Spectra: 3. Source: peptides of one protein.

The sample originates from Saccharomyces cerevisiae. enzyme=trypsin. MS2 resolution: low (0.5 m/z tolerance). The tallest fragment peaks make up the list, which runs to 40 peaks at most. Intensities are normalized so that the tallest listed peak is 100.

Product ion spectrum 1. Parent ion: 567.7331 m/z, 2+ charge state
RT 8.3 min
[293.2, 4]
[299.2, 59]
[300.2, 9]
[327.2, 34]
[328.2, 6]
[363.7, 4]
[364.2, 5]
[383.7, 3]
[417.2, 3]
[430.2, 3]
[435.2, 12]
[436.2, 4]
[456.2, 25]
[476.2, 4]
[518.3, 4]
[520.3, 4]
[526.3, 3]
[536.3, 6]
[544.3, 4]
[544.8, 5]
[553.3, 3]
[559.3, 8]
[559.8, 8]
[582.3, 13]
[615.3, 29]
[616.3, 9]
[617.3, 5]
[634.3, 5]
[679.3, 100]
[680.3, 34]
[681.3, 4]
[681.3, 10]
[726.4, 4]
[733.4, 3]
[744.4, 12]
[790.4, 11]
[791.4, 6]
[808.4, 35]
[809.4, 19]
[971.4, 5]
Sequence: YYEPM[Oxidation]AC[Carbamidomethyl]GK (prob. 99%)
Matched peaks: y6 679.3, a2 299.2, y7 808.4, y6 iso1 680.3, b2 327.2, b3 456.2, y7 iso1 809.4, y5 582.3, y4 435.2, y7-H2O 790.4, b4-NH3 536.3, y3 364.2, y8 971.4, y4 iso1 436.2, y4-H2O 417.2, b4 553.3

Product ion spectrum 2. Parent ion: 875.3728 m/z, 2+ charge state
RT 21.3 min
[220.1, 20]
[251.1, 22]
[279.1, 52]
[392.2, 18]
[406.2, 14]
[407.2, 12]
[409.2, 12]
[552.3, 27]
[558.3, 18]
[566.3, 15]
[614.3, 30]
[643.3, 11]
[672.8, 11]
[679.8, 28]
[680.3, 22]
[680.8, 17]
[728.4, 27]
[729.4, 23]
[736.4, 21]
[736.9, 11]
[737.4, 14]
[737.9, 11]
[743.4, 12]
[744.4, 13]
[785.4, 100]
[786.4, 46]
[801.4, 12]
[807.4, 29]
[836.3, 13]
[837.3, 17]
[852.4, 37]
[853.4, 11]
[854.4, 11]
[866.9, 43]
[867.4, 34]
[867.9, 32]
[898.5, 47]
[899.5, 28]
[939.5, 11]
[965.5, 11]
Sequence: DYIC[Carbamidomethyl]NWLGNHAWSN (prob. 99%)
Matched peaks: y7 785.4, b2 279.1, y8 898.5, y7 iso1 786.4, b6 852.4, y5 614.3, y8 iso1 899.5, y11 2+ 679.8, b4 552.3, y6 728.4, a2 251.1, y12 2+ 736.4, y2 220.1, b3 392.2, y3 406.2, b11 2+ 672.8, b6 iso1 853.4, b7 965.5

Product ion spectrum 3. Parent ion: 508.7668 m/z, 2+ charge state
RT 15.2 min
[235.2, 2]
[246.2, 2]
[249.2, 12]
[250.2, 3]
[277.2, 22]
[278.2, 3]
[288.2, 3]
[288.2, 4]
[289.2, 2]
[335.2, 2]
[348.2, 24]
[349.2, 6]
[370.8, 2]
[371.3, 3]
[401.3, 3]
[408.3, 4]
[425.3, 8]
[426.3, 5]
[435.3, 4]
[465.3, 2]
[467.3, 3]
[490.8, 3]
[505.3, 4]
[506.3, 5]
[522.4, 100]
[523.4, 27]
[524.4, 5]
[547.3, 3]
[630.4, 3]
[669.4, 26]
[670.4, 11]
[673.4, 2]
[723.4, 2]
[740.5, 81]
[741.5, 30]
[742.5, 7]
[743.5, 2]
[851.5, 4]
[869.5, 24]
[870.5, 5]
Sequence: FEAFPHLR (prob. 99%)
Matched peaks: y4 522.4, y6 740.5, y6 iso1 741.5, y4 iso1 523.4, y5 669.4, b3 348.2, y7 869.5, b2 277.2, a2 249.2, y5 iso1 670.4, y3 425.3, y7 iso1 870.5, y2 288.2, y7 2+ 435.3, y7-H2O 851.5, y3-NH3 408.3, y4-NH3 505.3, a4 467.3, y5 2+ 335.2, y6-NH3 723.4

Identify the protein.
Vacuolar serine-type carboxypeptidase ATG42 (ATG42, P38109).

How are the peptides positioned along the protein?
FEAFPHLR (202-209), YYEPMACGK (261-269), DYICNWLGNHAWSN (415-428).

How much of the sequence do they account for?
Together they cover 31 out of 508 residues (6%).